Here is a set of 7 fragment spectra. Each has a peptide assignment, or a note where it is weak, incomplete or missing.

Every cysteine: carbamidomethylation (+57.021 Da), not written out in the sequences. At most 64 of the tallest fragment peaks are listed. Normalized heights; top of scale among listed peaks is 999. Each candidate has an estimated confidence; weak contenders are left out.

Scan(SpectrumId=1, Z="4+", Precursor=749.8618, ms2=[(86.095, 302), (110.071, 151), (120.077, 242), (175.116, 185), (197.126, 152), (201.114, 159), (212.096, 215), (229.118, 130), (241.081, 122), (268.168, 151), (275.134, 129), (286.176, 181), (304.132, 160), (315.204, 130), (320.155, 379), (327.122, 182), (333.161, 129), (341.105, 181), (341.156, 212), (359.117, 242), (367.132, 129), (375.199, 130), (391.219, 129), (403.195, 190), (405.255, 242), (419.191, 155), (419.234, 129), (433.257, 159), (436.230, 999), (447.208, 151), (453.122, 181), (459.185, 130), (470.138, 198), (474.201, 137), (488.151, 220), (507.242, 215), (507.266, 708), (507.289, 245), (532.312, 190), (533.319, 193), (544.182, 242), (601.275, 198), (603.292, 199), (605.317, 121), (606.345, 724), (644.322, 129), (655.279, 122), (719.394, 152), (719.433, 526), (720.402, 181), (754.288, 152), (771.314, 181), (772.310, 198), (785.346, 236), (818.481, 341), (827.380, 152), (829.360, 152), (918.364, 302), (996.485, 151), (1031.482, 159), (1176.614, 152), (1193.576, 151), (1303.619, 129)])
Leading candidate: ITAFVPNDGCLNFIEENDEVLVAGFGR
Reliability: 0.90
Taxon: Homo sapiens; Measured neutral mass: 2995.418 Da
Fragment matches:
175.12 → y1 +R
436.23 → y4 +GFG
507.27 → y5 +A
606.35 → y6 +V
719.43 → y7 +L
818.48 → y8 +V
1176.61 → y11 +NDE
286.18 → b3 +ITA
532.31 → b5 +FV
644.32 → y12-H2O^2+
197.13 → b2-H2O
268.17 → b3-H2O
359.12 → int. END
544.18 → int. PNDGC
86.10 → immonium L/I

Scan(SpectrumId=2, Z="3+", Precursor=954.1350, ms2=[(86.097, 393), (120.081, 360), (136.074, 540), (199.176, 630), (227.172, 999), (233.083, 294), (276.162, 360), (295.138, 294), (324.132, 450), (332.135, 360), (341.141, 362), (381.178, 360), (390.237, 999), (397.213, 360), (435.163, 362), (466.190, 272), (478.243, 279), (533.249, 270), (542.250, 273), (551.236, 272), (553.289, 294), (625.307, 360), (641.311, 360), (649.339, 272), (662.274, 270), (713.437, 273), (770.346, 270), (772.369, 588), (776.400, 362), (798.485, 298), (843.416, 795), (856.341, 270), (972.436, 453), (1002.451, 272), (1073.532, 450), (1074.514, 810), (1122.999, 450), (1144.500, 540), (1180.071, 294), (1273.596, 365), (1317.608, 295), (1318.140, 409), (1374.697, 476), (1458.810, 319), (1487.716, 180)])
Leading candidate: ILYLLNQGEHFGTTEATEAFFAMTR
Reliability: 0.90
Taxon: Homo sapiens; Measured neutral mass: 2859.383 Da
Fragment matches:
276.16 → y2 +TR
478.24 → y4 +AM
625.31 → y5 +F
772.37 → y6 +F
843.42 → y7 +A
972.44 → y8 +E
1273.60 → y11 +EAT
1123.00 → y20^2+
1317.61 → y23^2+ +YLL
227.17 → b2 +IL
390.24 → b3 +Y
199.18 → a2
86.10 → immonium L/I
120.08 → immonium F
136.07 → immonium Y

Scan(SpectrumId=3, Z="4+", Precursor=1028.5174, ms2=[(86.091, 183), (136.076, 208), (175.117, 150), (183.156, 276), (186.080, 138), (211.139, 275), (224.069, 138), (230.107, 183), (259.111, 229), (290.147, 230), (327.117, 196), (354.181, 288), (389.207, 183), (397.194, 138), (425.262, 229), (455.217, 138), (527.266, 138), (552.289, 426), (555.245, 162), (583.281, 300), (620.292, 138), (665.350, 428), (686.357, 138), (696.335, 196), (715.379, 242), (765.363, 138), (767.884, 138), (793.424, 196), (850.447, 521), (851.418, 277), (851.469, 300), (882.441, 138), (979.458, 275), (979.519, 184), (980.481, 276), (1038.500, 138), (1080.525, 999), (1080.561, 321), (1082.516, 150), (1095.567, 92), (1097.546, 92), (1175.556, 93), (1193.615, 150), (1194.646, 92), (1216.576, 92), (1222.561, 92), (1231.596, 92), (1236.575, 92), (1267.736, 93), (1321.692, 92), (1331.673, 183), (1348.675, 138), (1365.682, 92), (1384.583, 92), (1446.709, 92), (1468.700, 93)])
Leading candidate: NGSITQIPILTMPNDDITHPIPDLTGYITEGQIYVDR
Reliability: 0.60
Other candidates: something else [0.40]
Measured neutral mass: 4110.040 Da
Fragment matches:
175.12 → y1 +R
290.15 → y2 +D
389.21 → y3 +V
665.35 → y5 +IY
793.42 → y6 +Q
850.45 → y7 +G
1080.53 → y9 +TE
1193.62 → y10 +I
354.18 → b4-H2O
455.22 → b5-H2O
583.28 → b6-H2O
136.08 → immonium Y

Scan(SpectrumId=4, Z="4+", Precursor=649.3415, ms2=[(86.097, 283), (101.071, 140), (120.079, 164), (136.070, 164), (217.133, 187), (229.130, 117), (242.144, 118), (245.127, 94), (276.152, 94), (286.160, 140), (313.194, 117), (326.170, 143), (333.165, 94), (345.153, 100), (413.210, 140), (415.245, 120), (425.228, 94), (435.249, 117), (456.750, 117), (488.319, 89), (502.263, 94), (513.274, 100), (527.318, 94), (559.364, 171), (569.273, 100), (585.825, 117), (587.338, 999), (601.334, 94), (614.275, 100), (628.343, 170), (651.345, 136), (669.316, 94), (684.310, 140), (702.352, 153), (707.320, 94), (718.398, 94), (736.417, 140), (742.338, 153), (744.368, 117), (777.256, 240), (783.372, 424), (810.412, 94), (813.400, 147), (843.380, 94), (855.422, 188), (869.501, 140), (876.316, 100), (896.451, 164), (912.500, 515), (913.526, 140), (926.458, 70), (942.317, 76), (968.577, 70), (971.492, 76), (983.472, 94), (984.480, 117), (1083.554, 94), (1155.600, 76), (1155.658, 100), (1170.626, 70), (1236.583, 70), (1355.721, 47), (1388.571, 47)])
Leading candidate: GGGEELAQLAGVPFLGSVPLDPALMR
Reliability: 0.90
Taxon: Homo sapiens; Measured neutral mass: 2593.337 Da
Fragment matches:
587.34 → y5
702.35 → y6 +D
912.50 → y8 +PL
456.75 → y8^2+
1155.60 → y11 +GSV
614.28 → b7
742.34 → b8 +Q
855.42 → b9 +L
926.46 → b10 +A
983.47 → b11 +G
326.17 → int. PLD
502.26 → int. PFLGS
601.33 → int. PFLGSV
86.10 → immonium L/I
101.07 → immonium Q
120.08 → immonium F

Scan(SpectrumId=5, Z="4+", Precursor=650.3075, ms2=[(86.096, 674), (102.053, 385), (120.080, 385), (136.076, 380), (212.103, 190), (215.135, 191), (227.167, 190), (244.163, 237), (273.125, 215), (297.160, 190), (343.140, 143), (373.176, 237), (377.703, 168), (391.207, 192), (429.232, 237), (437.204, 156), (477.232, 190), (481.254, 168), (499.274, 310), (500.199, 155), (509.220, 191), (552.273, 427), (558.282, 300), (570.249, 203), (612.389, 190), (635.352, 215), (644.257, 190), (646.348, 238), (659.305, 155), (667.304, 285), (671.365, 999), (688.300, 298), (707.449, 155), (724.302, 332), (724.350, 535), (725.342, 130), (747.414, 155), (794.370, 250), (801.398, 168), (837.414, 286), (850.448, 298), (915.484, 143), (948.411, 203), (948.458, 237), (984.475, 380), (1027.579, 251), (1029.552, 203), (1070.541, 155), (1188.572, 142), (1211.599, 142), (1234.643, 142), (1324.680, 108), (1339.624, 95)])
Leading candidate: LFEYGGFPPESNYLFLGDYVDR
Reliability: 0.60
Other candidates: something else [0.40]
Measured neutral mass: 2597.201 Da
Fragment matches:
552.27 → y4
837.41 → y7 +LGD
984.48 → y8 +F
667.30 → b6
86.10 → immonium L/I
120.08 → immonium F
136.08 → immonium Y

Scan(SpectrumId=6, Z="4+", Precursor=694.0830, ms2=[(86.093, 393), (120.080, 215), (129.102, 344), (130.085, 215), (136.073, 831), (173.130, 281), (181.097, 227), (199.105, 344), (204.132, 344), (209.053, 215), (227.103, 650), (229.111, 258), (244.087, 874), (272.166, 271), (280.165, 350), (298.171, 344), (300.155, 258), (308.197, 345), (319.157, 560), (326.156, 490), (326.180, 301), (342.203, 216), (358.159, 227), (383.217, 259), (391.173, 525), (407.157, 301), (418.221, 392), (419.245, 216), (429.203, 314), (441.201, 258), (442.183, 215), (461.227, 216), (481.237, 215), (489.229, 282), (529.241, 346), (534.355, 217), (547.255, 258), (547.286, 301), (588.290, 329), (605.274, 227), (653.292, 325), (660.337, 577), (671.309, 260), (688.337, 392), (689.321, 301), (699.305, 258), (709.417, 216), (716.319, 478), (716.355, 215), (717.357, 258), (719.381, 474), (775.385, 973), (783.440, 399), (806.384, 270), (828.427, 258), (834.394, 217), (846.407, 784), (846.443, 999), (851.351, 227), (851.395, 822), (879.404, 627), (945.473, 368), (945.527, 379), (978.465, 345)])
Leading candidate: DQFPEVYVPTVFENYVADIEVDGK
Reliability: 0.90
Taxon: Homo sapiens; Measured neutral mass: 2772.303 Da
Fragment matches:
204.13 → y2 +GK
319.16 → y3 +D
418.22 → y4 +V
660.34 → y6 +IE
775.39 → y7 +D
846.41 → y8 +A
945.47 → y9 +V
244.09 → b2 +DQ
716.32 → b6
879.40 → b7 +Y
978.47 → b8 +V
129.10 → y1-H2O
130.09 → y1-NH3
699.31 → b6-NH3
280.17 → int. VPT-H2O
298.17 → int. VPT
300.16 → int. ADI
358.16 → int. DIE
489.23 → int. PEVY
86.09 → immonium L/I
120.08 → immonium F
136.07 → immonium Y

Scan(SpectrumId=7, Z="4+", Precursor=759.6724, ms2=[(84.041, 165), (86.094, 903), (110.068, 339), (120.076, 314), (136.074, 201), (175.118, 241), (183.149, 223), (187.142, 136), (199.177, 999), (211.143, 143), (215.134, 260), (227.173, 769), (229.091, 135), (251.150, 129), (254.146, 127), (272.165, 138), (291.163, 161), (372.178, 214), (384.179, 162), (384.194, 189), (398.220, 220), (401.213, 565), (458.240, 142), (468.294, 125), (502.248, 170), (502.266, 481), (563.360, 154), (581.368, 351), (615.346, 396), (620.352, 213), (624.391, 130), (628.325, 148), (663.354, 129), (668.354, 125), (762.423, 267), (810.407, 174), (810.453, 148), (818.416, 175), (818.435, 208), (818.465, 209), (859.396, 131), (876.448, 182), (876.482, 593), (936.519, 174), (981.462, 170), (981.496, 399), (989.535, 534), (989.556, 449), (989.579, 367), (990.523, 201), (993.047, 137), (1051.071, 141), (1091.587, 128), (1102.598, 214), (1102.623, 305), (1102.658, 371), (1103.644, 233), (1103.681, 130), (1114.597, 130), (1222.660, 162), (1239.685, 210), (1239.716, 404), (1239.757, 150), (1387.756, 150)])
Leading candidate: LLLTGTPLQNNLEELFHLLNFLTPER
Reliability: 0.90
Measured neutral mass: 3034.660 Da
Fragment matches:
175.12 → y1 +R
401.21 → y3 +PE
502.27 → y4 +T
615.35 → y5 +L
762.42 → y6 +F
876.45 → y7 +N
989.54 → y8 +L
1102.62 → y9 +L
1239.69 → y10 +H
620.35 → y10^2+
993.05 → y16^2+
227.17 → b2 +LL
384.19 → y3-NH3
1222.66 → y10-NH3
581.37 → b6-H2O
199.18 → a2
183.15 → int. PL-CO
211.14 → int. PL
229.09 → int. NN
251.15 → int. HL
372.18 → int. LEE
398.22 → int. LFH
86.09 → immonium L/I

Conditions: Sample source (organism): Homo sapiens. The proteins underwent trypsin digestion. MS used: TripleTOF 5600.